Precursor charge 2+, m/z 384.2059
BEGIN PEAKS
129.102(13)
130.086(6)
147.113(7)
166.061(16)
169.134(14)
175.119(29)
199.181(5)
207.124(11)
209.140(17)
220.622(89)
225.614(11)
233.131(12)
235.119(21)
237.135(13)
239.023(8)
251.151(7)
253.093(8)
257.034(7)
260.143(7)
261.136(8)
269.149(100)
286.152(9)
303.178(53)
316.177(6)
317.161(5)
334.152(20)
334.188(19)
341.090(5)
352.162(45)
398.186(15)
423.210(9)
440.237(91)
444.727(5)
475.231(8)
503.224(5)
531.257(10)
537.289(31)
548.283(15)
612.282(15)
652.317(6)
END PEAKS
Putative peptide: no confident match

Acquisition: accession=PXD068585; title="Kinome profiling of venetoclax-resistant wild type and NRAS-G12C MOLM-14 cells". This one is from Homo sapiens. Experimental condition: strain: MOLM-14; material: cells; genotype: NRAS G12C; extract: multiplexed kinase inhibitor bead enrichment. Proteins were subjected to digestion with trypsin. Recorded with HCD fragmentation (instrument: Q Exactive HF).